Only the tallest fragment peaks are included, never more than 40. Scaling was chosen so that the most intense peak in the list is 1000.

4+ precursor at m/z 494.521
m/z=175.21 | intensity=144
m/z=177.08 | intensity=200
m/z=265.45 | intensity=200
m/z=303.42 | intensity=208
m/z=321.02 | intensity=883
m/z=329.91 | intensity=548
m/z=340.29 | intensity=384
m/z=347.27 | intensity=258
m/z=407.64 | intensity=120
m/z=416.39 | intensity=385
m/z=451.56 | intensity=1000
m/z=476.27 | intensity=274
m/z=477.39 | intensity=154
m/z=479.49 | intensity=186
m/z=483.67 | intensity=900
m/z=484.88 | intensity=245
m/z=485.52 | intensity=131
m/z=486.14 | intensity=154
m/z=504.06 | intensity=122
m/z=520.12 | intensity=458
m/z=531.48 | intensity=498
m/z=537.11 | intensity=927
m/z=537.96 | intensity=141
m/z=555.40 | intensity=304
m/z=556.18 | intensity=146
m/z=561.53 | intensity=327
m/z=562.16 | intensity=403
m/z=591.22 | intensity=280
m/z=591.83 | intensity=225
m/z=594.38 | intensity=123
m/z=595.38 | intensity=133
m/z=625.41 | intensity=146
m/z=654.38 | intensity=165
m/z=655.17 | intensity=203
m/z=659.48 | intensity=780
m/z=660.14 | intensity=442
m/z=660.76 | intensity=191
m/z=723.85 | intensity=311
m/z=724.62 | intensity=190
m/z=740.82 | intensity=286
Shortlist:
#1 [Carbamidomethyl]-FYKELQAHGADELLKR (prob. 85%)
#2 other (prob. 15%)
Chemical formula: C89H139N25O26
Monoisotopic mass: 1974.0323 Da
Explained intensity: 43%
Source protein: Actin-related protein 2/3 complex subunit 2 (Arpc2, Q9CVB6)
Protein positions: 63-78
Taxon: Mus musculus
Observed mass: 1974.055 Da
Residues the ladder does not order: Y2-K3, L5-Q6, G9-D11
Peaks accounted for:
y(8)^2 451.56
b(11)^2 659.48
y(5)^2 329.91
y(9)^2 520.12
y(3) 416.39
a(2) 340.29
b(12)^2 723.85
y(10)^2 555.40
y(13)^2 740.82
y(15)^3 591.22
y(2) 303.42
y(4)^2 265.45
a(1) 177.08
b(4) 625.41
y(1) 175.21

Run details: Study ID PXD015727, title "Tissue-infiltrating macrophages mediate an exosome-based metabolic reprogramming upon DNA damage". This sample is of Mus musculus origin. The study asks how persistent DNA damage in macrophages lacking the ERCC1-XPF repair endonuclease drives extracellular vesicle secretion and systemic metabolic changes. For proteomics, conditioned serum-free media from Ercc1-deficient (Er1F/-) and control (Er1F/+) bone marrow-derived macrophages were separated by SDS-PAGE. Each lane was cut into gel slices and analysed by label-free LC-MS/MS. Sample details: run type: fraction series; material: bone marrow-derived macrophage conditioned medium; medium: serum-free medium; time: 24 hours culture; extract: SDS-PAGE gel slices, in-gel trypsin digest. Proteolysis was carried out with trypsin. The mass spectrometer used for acquisition was LTQ Orbitrap. MS2 resolution: low (0.5 m/z tolerance).